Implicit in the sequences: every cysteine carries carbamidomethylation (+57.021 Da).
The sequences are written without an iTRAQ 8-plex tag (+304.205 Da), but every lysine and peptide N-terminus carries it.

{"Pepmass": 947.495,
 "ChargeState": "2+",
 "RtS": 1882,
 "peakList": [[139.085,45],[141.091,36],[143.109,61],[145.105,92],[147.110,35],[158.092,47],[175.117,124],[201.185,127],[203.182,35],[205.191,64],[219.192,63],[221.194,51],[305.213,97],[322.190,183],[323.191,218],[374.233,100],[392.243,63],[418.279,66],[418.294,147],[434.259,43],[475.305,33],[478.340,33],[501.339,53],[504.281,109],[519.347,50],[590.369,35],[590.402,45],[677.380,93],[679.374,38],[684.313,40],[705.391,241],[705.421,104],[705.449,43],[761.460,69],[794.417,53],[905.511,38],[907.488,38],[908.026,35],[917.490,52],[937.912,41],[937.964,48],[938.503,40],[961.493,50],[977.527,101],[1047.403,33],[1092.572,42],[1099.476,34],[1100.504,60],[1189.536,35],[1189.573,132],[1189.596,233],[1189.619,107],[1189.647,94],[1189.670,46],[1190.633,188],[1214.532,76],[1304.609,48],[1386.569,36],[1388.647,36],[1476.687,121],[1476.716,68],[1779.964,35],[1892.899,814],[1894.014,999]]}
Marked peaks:
175.12  y1
761.46  y7
977.53  y9
1092.57  y10
1189.60  y11
1304.61  y12
1476.72  y14
418.29  b1
519.35  b2
705.42  b4
917.49  b6
158.09  y1-17
501.34  b2-18
938.50  prec-18^2
1894.01  prec
305.21  cleaved tag
Candidates:
* LTADPDSEIATTSLR (confidence 90%)
Theoretical neutral mass: 1892.9998 Da; Intensity explained: 35%; Cleavages seen: 8 of 14; Neutral mass: 1892.975 Da

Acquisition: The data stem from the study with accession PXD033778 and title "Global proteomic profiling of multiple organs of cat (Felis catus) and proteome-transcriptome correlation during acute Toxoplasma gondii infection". Sample: Felis catus. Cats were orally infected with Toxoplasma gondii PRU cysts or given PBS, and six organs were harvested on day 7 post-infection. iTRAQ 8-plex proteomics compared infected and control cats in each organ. The sample: time: 7 days post-infection. Protease for the digest: trypsin. Tandem mass spectra were obtained on TripleTOF 5600.